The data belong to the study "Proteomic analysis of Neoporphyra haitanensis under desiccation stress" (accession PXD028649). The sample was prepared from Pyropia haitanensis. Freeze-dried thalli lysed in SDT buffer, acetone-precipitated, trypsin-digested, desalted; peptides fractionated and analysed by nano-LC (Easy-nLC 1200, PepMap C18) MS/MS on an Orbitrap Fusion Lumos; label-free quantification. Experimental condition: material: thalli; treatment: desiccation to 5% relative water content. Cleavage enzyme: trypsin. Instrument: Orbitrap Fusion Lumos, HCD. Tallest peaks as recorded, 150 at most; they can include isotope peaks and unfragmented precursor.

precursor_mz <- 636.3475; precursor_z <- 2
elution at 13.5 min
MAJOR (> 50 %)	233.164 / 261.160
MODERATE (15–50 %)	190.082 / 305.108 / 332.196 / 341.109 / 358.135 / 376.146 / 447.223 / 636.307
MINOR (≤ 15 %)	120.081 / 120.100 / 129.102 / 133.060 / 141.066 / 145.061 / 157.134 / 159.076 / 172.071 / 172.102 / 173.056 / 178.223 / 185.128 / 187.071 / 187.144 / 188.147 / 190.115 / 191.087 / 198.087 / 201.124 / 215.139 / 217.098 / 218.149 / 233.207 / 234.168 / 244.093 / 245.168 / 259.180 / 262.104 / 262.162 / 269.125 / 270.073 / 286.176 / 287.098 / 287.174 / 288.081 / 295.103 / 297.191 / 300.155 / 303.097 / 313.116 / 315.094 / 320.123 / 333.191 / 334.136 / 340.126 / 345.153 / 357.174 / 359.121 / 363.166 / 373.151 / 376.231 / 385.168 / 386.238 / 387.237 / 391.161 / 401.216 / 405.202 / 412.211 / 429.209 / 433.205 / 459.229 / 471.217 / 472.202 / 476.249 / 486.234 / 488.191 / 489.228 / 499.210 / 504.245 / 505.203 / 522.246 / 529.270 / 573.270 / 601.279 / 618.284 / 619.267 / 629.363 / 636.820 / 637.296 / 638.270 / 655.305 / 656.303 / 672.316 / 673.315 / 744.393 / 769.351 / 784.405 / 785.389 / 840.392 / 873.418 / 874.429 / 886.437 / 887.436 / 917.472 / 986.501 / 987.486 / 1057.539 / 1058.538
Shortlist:
1) TIAIEDKDPAKA 90%
Formula: C55H94N14O20
Theoretical neutral mass: 1270.6769 Da
Mass error: +2.8 ppm
Intensity explained: 9%
Protein: Heat shock protein 22 (HSP22, A0A096ZSN4)
Observed mass: 1270.680 Da
Residues the ladder does not order: T1-I2, K7-D8, P9-A10, K11-A12
Interpreted peaks: a2 187.144, y10 1057.539, y4 386.238, b2 215.139, b3 286.176, y10+i 1058.538, y8 873.418, b8 886.437, y9 986.501, y2 218.149, y6 629.363, y10(2+) 529.270, y7 744.393, b8+i 887.436, y8+i 874.429, a2+i 188.147, y2-NH3 201.124